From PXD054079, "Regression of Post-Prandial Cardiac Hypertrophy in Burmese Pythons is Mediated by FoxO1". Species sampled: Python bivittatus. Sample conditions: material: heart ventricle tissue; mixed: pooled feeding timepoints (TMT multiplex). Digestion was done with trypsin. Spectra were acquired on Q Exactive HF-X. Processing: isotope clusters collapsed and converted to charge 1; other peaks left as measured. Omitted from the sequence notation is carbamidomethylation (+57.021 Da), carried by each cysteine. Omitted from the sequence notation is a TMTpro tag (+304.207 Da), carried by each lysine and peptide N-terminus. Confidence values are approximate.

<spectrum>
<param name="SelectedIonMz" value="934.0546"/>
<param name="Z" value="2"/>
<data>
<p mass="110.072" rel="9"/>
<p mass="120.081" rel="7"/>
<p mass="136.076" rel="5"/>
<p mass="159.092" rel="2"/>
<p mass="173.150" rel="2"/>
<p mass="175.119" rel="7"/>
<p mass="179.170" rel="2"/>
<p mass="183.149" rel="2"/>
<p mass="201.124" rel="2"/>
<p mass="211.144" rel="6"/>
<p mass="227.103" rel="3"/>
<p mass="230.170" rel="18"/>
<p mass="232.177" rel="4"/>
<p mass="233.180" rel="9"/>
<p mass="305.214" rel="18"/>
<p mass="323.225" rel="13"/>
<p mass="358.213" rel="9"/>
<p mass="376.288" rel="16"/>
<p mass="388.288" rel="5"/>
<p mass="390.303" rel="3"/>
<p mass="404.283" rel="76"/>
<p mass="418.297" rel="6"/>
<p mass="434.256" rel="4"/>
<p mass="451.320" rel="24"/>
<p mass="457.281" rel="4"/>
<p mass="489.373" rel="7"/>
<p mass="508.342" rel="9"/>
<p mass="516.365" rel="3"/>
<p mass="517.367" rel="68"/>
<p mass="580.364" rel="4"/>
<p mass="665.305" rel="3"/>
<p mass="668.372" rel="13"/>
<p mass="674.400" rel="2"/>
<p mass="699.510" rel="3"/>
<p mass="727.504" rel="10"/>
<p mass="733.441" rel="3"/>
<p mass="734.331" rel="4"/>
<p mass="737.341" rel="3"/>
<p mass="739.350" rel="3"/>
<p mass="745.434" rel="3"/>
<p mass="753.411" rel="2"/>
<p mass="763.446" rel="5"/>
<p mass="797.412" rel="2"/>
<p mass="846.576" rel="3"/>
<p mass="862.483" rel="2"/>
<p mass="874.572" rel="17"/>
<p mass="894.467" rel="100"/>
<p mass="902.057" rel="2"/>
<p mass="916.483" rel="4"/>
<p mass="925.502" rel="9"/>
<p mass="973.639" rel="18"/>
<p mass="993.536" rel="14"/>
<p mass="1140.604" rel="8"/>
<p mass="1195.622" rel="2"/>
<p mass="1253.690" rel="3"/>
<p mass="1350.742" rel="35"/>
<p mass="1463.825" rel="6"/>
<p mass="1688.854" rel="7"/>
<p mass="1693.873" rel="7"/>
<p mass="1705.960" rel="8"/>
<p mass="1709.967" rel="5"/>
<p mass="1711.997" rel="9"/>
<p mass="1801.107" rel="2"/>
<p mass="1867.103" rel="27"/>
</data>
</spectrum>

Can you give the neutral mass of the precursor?
1866.095 Da, from (m/z − 1.00728) × 2.

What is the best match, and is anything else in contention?
VIPLFVPQ(deam)CGK
Posterior probability: 0.99

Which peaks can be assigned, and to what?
[(120.081, "imm(F)"), (183.149, "int IP-CO"), (211.144, "int IP"), (227.103, "int PQ(deam)"), (305.214, "whole tag"), (358.213, "int PLF"), (376.288, "a1"), (404.283, "b1"), (451.320, "y1"), (457.281, "int PLFV"), (489.373, "a2"), (508.342, "y2"), (517.367, "b2"), (668.372, "y3"), (699.510, "a4"), (727.504, "b4"), (797.412, "y4"), (846.576, "a5"), (874.572, "b5"), (894.467, "y5"), (973.639, "b6"), (993.536, "y6"), (1140.604, "y7"), (1253.690, "y8"), (1350.742, "y9"), (1463.825, "y10"), (1867.103, "prec")]